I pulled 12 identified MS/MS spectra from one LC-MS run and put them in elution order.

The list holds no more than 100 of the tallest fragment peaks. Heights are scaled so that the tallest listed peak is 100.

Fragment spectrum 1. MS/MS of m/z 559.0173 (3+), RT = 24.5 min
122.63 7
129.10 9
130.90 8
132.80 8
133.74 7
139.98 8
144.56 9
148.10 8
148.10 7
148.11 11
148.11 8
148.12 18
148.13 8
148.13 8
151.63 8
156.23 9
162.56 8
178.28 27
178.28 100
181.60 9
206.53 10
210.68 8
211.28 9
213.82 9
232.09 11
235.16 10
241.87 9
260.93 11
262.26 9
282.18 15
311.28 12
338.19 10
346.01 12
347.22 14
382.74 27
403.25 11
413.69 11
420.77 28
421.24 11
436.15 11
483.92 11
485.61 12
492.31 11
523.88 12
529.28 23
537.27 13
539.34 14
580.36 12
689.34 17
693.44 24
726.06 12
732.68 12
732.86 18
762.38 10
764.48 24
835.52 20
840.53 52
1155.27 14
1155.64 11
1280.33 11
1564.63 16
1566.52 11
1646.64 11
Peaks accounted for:
ion	m/z
y7	840.53
y7^2	420.77
b6	580.36
b7 +L	693.44
b7^2	347.22
b8 +A	764.48
b8^2	382.74
b9 +A	835.52
y1-18	129.10
Proposed sequence: LRPGVGLAAPQINIKK
Chance of being right: 0.90
Chemical formula: C76H135N23O19
Share of listed intensity explained: 23%
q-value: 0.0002
Protein's organism: Bacillus subtilis

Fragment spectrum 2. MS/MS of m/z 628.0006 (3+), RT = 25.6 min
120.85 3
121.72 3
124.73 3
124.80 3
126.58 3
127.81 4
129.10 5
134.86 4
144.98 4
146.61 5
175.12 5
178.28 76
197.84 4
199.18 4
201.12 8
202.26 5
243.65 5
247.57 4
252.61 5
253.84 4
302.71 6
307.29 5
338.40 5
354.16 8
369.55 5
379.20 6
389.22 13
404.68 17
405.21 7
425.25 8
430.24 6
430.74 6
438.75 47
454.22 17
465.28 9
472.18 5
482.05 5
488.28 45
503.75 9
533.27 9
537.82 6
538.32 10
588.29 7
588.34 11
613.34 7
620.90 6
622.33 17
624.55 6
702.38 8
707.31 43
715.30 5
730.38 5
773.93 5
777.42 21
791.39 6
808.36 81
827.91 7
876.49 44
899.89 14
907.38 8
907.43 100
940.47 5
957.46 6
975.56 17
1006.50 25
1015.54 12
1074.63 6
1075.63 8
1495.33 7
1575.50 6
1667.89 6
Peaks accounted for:
ion	m/z
y1 +R	175.12
y3 +TE	405.21
y4 +Q	533.27
y5 +C[+71.0371]	707.31
y5^2	354.16
y6 +T	808.36
y6^2	404.68
y7 +V	907.43
y7^2	454.22
y8 +V	1006.50
y8^2	503.75
b4	465.28
b7 +PTN	777.42
b7^2	389.22
b8 +V	876.49
b8^2	438.75
b9 +V	975.56
b9^2	488.28
b10 +V	1074.63
b10^2	537.82
b11^2 +T	588.34
b8-17^2	430.24
p-17^3	622.33
internal VT	201.12
b8-17^2 M+1	430.74
Proposed sequence: ITHLPTNVVVTC[+71.0371]QTER
Chance of being right: 0.90
Protein's organism: Bacillus subtilis

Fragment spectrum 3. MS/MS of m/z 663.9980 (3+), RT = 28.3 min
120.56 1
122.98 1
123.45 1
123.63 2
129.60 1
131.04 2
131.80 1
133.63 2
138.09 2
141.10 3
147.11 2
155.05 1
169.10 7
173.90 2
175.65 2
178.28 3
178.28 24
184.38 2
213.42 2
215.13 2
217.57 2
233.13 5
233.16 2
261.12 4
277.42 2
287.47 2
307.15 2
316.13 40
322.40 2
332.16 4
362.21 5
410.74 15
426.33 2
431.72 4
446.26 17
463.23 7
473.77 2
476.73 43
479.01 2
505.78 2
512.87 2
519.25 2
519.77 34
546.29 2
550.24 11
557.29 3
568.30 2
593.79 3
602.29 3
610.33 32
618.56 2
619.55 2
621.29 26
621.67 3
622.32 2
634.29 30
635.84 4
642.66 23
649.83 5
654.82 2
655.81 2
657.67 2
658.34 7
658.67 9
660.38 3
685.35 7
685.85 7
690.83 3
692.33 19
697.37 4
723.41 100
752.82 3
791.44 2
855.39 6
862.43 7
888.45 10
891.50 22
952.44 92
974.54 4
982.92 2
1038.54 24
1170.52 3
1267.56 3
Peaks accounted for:
ion	m/z
y1 +K	147.11
y5	621.29
y6 +A	692.33
y7 +Y	855.39
y8 +P	952.44
y8^2	476.73
y9^2 +M[Oxidation]	550.24
y10 +A	1170.52
y11 +P	1267.56
y11^2	634.29
y12^2 +I	690.83
b6	610.33
b7 +I	723.41
b7^2	362.21
b8^2 +P	410.74
b9 +A	891.50
b9^2	446.26
b10 +M[Oxidation]	1038.54
b10^2	519.77
b11^2 +P	568.30
b12^2 +Y	649.83
b13^2 +A	685.35
y5-64	557.29
y8-64	888.45
y11-64^2	602.29
b10-64	974.54
p-64^3	642.66
internal PA-28	141.10
internal PA	169.10
internal PY-28	233.13
internal PY	261.12
internal PAM[Oxidation]	316.13
internal PYA	332.16
b13^2 M+1	685.85
Proposed sequence: RLAGPDIPAM[Oxidation]PYAPTM[Oxidation]EK
Chance of being right: 0.99
Chemical formula: C87H140N22O27S2
Share of listed intensity explained: 81%
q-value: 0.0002
Protein's organism: Bacillus subtilis

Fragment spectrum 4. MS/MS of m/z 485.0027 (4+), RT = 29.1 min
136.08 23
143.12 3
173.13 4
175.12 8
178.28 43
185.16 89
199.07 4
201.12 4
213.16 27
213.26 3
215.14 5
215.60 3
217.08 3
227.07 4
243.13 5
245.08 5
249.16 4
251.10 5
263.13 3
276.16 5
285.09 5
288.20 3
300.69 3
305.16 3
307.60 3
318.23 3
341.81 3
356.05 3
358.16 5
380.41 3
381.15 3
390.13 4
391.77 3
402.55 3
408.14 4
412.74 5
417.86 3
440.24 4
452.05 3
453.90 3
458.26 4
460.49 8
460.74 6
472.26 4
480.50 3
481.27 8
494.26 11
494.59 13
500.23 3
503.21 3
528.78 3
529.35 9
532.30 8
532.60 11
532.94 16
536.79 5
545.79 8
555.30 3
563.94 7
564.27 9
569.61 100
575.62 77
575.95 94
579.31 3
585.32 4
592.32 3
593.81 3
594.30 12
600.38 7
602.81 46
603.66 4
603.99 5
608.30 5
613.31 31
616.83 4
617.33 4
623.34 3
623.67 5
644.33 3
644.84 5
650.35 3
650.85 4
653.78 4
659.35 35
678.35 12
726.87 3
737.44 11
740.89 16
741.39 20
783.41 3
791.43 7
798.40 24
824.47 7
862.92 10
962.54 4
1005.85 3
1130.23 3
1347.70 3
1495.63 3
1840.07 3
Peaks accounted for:
ion	m/z
y1 +R	175.12
y2 +I	288.20
y4 +QL	529.35
y5 +A	600.38
y5^2	300.69
y6 +H	737.44
y7 +S	824.47
y7^2	412.74
y8^2 +H	481.27
y9^2 +E	545.79
y10^2 +N	602.81
y11^2 +L	659.35
y12^2 +Y	740.89
y12^3	494.26
y13^2 +D	798.40
y13^3	532.60
y14^2 +E	862.92
y14^3	575.62
y15^3 +I	613.31
b2 +VI	213.16
y8-18^2	472.26
y9-18^2	536.79
y10-18^2	593.81
y10-17^2	594.30
y11-18^2	650.35
y11-17^2	650.85
a2	185.16
p-18^4	480.50
internal IE-28	215.14
internal ED-28	217.08
internal ED-18	227.07
internal IE	243.13
internal ED	245.08
internal IED	358.16
internal NEH	381.15
internal EDY-18	390.13
internal EDY	408.14
immonium Y	136.08
y12^3 M+1	494.59
y13^3 M+1	532.94
y14^3 M+1	575.95
y12^2 M+1	741.39
Proposed sequence: VIEDYLNEHSHAQLIR
Chance of being right: 0.99
Chemical formula: C85H133N25O27
Share of listed intensity explained: 65%
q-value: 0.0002
Protein's organism: Bacillus subtilis

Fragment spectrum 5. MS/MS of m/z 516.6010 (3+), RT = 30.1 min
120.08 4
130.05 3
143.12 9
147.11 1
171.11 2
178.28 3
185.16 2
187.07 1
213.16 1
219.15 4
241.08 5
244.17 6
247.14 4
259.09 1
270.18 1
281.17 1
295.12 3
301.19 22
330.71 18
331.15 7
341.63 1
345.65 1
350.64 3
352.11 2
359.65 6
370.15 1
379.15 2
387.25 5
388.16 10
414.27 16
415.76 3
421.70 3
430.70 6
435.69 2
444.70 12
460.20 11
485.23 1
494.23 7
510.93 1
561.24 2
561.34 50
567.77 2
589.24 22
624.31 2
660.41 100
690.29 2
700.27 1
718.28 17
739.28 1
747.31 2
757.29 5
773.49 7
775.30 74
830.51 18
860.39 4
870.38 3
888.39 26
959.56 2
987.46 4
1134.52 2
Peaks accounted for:
ion	m/z
y1 +K	147.11
y2 +P	244.17
y3 +G	301.19
y4 +I	414.27
y5 +F	561.34
y5^2	281.17
y6 +V	660.41
y6^2	330.71
y7 +I	773.49
y7^2	387.25
y8 +G	830.51
y8^2	415.76
y9 +E	959.56
b2 +RC[+71.0371]	331.15
b3 +E	460.20
b4 +E	589.24
b4^2	295.12
b5 +E	718.28
b5^2	359.65
b6 +G	775.30
b6^2	388.16
b7 +I	888.39
b7^2	444.70
b8 +V	987.46
b8^2	494.23
b9 +F	1134.52
b9^2	567.77
b10^2 +I	624.31
b5-18	700.27
b5-18^2	350.64
b6-18	757.29
b6-18^2	379.15
b7-18	870.38
b7-18^2	435.69
b8-18^2	485.23
a4	561.24
a5	690.29
a6	747.31
a7	860.39
internal GI-28	143.12
internal GI	171.11
internal IV-28	185.16
internal EG	187.07
internal IV	213.16
internal VF-28	219.15
internal EE-18	241.08
internal VF	247.14
internal EE	259.09
internal GIV	270.18
immonium F	120.08
Proposed sequence: RC[+71.0371]EEEGIVFIGPK
Chance of being right: 0.90
Protein's organism: Bacillus subtilis

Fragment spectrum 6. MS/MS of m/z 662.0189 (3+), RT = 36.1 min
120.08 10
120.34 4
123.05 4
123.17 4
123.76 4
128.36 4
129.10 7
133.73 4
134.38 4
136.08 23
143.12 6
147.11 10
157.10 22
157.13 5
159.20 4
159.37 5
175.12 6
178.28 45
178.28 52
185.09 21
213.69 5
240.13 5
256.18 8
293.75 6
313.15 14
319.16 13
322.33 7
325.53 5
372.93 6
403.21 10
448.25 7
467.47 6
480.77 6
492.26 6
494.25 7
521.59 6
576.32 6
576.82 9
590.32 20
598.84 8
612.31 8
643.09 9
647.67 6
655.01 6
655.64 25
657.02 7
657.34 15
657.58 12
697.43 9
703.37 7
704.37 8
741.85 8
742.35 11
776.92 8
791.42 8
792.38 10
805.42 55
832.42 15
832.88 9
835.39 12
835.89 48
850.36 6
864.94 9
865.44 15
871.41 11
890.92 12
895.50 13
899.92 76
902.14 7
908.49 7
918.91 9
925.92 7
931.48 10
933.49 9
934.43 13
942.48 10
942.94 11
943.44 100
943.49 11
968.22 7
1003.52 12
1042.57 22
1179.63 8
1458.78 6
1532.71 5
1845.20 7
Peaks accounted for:
ion	m/z
y1 +R	175.12
y7	805.42
y7^2	403.21
y8 +H	942.48
y16^2	864.94
b2 +VR	256.18
b6	612.31
b9 +GLL	895.50
b9^2	448.25
b10 +F	1042.57
b11 +H	1179.63
b11^2	590.32
b14^2 +PYL	776.92
b2-17^2	120.08
immonium Y	136.08
y16^2 M+1	865.44
y8 M+1	943.49
Proposed sequence: VRPGSDGLLFHPYLAGER
Chance of being right: 0.90
Chemical formula: C90H138N26O25
Share of listed intensity explained: 22%
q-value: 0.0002
Protein's organism: Bacillus subtilis

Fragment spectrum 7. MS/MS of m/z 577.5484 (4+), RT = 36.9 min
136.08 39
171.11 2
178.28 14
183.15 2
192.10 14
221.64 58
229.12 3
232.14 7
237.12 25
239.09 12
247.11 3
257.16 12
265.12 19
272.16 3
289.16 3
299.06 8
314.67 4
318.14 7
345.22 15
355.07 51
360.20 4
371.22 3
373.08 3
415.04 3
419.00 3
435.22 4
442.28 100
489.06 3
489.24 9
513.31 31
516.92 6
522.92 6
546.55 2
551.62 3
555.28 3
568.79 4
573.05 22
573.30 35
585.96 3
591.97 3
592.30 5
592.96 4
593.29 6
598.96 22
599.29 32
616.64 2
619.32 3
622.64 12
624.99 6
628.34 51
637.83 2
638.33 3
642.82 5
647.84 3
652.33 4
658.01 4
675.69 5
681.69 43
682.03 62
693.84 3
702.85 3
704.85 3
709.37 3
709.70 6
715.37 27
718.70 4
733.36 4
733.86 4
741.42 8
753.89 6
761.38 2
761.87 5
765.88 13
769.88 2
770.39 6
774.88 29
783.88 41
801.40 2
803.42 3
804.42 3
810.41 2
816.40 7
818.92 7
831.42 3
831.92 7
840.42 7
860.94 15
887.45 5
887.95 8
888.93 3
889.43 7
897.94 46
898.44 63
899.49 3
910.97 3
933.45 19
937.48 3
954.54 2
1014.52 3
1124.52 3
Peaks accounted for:
ion	m/z
y2 +GR	232.14
y3 +I	345.22
y4 +P	442.28
y4^2	221.64
y5 +A	513.31
y5^2	257.16
y6 +D	628.34
y6^2	314.67
y7 +I	741.42
y7^2	371.22
y9 +GT	899.49
y10 +D	1014.52
y14^2	733.86
y16^2 +GL	818.92
y17^2 +H	887.45
y17^3	591.97
y18^3 +V	624.99
y19^3 +V	658.01
y20^3 +A	681.69
y21^3 +T	715.37
b2 +YT	265.12
b4 +AV	435.22
b9	954.54
b13^2	704.85
b14^2 +G	733.36
b14^3	489.24
b15^2 +T	783.88
b15^3	522.92
b16^2 +I	840.42
b17^2 +D	897.94
b17^3	598.96
b18^2 +A	933.45
b18^3	622.64
b2-18	247.11
b3-18	318.14
b12-18^2	638.33
b15-18^2	774.88
b16-18^2	831.42
b17-18^2	888.93
a2	237.12
p-18^4	573.05
p-17^4	573.30
internal AV	171.11
internal ID	229.12
internal TAV	272.16
immonium Y	136.08
y17^3 M+1	592.30
b17^3 M+1	599.29
y20^3 M+1	682.03
y17^2 M+1	887.95
b17^2 M+1	898.44
Proposed sequence: YTAVVHGLISHDDGTIDAPIGR
Chance of being right: 0.99
Chemical formula: C101H159N29O33
Share of listed intensity explained: 77%
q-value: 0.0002
Protein's organism: Bacillus subtilis

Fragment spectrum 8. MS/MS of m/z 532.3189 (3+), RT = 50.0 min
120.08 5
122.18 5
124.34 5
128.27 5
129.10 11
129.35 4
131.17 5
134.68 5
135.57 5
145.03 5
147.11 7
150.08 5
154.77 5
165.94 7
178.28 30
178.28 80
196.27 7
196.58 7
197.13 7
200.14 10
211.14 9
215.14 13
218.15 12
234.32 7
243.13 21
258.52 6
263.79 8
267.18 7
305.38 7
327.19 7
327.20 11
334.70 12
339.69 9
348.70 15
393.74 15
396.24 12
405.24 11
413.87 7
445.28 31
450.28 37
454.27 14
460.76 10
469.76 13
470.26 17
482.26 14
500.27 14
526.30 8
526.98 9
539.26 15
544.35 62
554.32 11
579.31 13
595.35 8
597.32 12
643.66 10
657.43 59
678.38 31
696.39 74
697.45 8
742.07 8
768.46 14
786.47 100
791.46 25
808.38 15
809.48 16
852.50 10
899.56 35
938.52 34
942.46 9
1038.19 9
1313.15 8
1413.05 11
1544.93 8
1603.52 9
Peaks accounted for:
ion	m/z
y1 +K	147.11
y2 +A	218.15
y4 +NI	445.28
y5 +V	544.35
y6 +I	657.43
y7 +E	786.47
y7^2	393.74
y8 +I	899.56
y8^2	450.28
b4	500.27
b5 +P	597.32
b6 +V	696.39
b6^2	348.70
b7 +I	809.48
b7^2	405.24
b8 +E	938.52
b8^2	469.76
b9^2 +I	526.30
y1-18	129.10
y2-18	200.14
y7-18	768.46
b4-18	482.26
b5-18	579.31
b6-18	678.38
b6-18^2	339.69
b7-18	791.46
b7-18^2	396.24
b8-18^2	460.76
internal PV	197.13
internal IE-28	215.14
internal IE	243.13
internal IVN	327.20
Proposed sequence: EKIEPVIEIVNIAK
Chance of being right: 0.98
Chemical formula: C73H127N17O22
Share of listed intensity explained: 64%
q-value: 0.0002
Protein's organism: Bacillus subtilis

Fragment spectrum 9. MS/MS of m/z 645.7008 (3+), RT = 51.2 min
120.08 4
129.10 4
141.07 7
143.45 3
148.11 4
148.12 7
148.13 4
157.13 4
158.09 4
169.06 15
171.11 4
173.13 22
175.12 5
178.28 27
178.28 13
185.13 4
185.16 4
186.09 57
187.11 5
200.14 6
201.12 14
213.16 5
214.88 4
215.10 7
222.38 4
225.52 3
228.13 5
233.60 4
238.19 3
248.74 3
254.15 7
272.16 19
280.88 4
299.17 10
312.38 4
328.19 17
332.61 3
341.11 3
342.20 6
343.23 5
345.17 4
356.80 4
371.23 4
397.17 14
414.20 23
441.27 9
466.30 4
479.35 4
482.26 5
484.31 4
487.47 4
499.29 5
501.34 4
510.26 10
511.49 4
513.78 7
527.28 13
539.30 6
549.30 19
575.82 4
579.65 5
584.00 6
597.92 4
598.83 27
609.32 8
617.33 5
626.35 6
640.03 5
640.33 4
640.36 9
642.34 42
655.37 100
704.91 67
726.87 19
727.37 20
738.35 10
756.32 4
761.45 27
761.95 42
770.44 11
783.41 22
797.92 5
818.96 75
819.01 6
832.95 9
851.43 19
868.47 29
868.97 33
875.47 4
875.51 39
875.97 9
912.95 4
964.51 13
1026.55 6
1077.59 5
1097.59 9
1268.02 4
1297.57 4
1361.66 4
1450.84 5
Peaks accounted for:
ion	m/z
y1 +R	175.12
y5	642.34
y6 +K	770.44
y9 +ANA	1026.55
y9^2	513.78
y10 +A	1097.59
y10^2	549.30
y11^2 +V	598.83
y12^2 +L	655.37
y13^2 +V	704.91
y14^2 +L	761.45
y15^2 +D	818.96
y16^2 +L	875.51
y16^3	584.00
b2 +AN	186.09
b3 +L	299.17
b4 +D	414.20
b5 +L	527.28
b6 +V	626.35
b2-17	169.06
b4-17	397.17
b5-17	510.26
b6-17	609.32
b11-17	1077.59
a2	158.09
a5	499.29
p-17^3	640.03
internal VA	171.11
internal LV-28	185.16
internal AK	200.14
internal LV	213.16
internal NL	228.13
internal DLV	328.19
internal LDL	342.20
internal LDLV	441.27
p-17^3 M+1	640.36
y14^2 M+1	761.95
Proposed sequence: ANLDLVLVAANAKPPVC[+71.0371]R
Chance of being right: 0.90
Protein's organism: Bacillus subtilis

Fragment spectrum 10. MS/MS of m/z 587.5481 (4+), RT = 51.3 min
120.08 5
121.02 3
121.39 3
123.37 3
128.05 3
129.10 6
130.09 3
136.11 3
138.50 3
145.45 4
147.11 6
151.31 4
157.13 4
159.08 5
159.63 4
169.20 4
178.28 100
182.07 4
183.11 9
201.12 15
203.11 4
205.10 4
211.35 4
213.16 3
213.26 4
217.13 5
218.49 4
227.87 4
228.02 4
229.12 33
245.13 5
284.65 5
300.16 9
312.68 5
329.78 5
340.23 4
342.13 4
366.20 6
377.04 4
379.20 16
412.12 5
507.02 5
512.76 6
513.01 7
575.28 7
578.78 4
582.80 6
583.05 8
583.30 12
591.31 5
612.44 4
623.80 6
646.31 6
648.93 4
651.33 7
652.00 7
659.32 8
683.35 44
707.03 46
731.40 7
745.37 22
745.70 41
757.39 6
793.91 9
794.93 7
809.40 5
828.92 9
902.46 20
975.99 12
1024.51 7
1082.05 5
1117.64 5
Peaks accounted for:
ion	m/z
y1 +K	147.11
y7	731.40
y7^2	366.20
y12^2	651.33
y15^2 +AFH	828.92
y16^2 +F	902.46
y17^2 +F	975.99
y18^2 +P	1024.51
y18^3	683.35
y18^4	512.76
y19^3 +A	707.03
y20^3 +D	745.37
b2 +LD	229.12
b3 +A	300.16
b11^2	659.32
y1-18	129.10
y1-17	130.09
b4-18	379.20
a2	201.12
p-18^4	583.05
p-17^4	583.30
internal PF-28	217.13
internal PF	245.13
immonium F	120.08
y18^4 M+1	513.01
y20^3 M+1	745.70
Proposed sequence: LDAPFFAFHDRDIAPEGSTLK
Chance of being right: 0.99
Chemical formula: C108H159N27O32
Share of listed intensity explained: 54%
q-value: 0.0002
Protein's organism: Bacillus subtilis

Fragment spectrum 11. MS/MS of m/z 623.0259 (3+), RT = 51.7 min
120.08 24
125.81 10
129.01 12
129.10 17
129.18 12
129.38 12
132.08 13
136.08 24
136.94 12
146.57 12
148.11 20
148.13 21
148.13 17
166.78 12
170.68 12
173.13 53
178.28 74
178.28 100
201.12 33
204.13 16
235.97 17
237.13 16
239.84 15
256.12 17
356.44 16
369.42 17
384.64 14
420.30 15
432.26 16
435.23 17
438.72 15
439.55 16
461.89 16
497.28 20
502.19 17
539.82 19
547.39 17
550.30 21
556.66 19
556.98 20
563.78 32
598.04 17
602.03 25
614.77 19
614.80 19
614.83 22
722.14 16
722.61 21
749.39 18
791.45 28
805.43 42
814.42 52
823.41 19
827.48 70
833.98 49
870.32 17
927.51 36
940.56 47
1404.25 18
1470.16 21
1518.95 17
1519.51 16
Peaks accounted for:
ion	m/z
y4	497.28
y7 +GM[Oxidation]I	814.42
y8 +L	927.51
y14^2	833.98
b2 +SL	201.12
b7	827.48
b8 +I	940.56
y1-18	129.10
a2	173.13
immonium Y	136.08
Proposed sequence: SLPRPIYILGM[Oxidation]IVHNK
Chance of being right: 0.90
Chemical formula: C86H143N23O21S
Share of listed intensity explained: 27%
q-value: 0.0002
Protein's organism: Bacillus subtilis

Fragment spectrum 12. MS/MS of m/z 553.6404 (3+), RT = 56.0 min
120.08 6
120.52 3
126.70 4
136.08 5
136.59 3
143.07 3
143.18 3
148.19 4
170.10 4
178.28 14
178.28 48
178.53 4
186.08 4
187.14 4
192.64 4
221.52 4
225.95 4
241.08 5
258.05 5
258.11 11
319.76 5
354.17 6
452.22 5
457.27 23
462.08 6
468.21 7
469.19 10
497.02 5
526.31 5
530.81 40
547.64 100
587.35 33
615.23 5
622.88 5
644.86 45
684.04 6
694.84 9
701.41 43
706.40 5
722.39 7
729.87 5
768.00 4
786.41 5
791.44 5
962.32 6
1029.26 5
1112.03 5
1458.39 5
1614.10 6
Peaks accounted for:
ion	m/z
y7^2	457.27
y8^2 +F	530.81
y9^2 +L	587.35
y10^2 +D	644.86
y11^2 +L	701.41
b2 +QE	258.11
b2-17	241.08
b3-17	354.17
b4-18	468.21
b4-17	469.19
p-18^3	547.64
immonium F	120.08
Proposed sequence: QELDLFVC[+71.0371]LRPVR
Chance of being right: 0.90
Protein's organism: Bacillus subtilis

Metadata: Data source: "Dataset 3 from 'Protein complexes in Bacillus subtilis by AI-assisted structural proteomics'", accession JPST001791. organism=Bacillus subtilis subsp. subtilis str. 168. In-cell crosslinking mass spectrometry with the cleavable crosslinker DSSO was used to map protein-protein interactions in Bacillus subtilis. For this dataset the soluble proteome of crosslinked cells was separated by protein size exclusion chromatography into pools, each digested, with crosslinked peptides enriched and fractionated by cation exchange and peptide size exclusion chromatography before LC-MS; results were used to validate AlphaFold-Multimer models. Sample details: strain: 168; material: cells, soluble proteome; treatment: in-cell crosslinking with DSSO; extract: crosslinked peptides enriched by cation exchange and size exclusion chromatography. The proteins had been digested by trypsin. Instrument: Orbitrap Fusion Lumos.